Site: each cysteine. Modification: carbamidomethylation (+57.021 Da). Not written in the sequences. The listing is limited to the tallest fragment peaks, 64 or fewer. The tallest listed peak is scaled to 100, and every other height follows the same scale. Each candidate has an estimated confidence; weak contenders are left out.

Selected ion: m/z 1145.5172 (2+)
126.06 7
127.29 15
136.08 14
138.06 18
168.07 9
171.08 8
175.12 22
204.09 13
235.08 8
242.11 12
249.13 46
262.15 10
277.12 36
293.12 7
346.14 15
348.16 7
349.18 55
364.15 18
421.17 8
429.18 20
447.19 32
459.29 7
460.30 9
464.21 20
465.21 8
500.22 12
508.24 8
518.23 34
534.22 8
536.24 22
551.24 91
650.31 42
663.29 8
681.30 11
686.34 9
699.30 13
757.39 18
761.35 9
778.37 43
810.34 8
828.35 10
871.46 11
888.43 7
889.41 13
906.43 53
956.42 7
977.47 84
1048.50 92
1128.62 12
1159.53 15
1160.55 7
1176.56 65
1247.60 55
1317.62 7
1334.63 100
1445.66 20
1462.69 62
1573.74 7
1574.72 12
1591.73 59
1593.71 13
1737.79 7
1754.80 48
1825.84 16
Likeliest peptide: M[Dioxidation]LSTAYEQSAQAAQQVSDSSR (prob. 0.85)
Molecular formula: C91H148N28O39S; Theoretical neutral mass: 2289.0179 Da; Matched intensity: 83%; Backbone bonds with an ion: 19 of 20; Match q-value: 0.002; Source protein: Laminin subunit beta-3 (LAMB3, Q13751); Species: Homo sapiens; Stretches of unproven order: M1-L2
Assigned peaks: imm(Y) at 136.08 | y1+ at 175.12 | a2+ at 249.13 | y2+ at 262.15 | b2+ at 277.12 | internal YE at 293.12 | b3-H2O+ at 346.14 | y3+ at 349.18 | b3+ at 364.15 | internal YEQ at 421.17 | b4-H2O+ at 447.19 | y4+ at 464.21 | a5+ at 508.24 | b5-H2O+ at 518.23 | y5-NH3+ at 534.22 | b5+ at 536.24 | y5+ at 551.24 | y6+ at 650.31 | b6-H2O+ at 681.30 | b6+ at 699.30 | y7-NH3+ at 761.35 | y7+ at 778.37 | b7-H2O+ at 810.34 | b7+ at 828.35 | y8-NH3+ at 889.41 | y8+ at 906.43 | y9+ at 977.47 | y10+ at 1048.50 | y11-NH3+ at 1159.53 | y11+ at 1176.56 | y12+ at 1247.60 | y13+ at 1334.63 | y14-NH3+ at 1445.66 | y14+ at 1462.69 | y15-NH3+ at 1574.72 | y15+ at 1591.73 | y16+ at 1754.80 | y17+ at 1825.84

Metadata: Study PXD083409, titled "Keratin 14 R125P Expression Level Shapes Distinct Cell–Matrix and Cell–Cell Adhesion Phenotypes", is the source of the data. The biological material was derived from Homo sapiens. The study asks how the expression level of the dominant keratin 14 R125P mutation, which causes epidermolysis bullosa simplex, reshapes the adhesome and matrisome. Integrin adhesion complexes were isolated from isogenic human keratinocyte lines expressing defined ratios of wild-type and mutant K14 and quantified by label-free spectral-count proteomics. The proteins had been digested by trypsin. The instrument in this experiment was Q Exactive HF.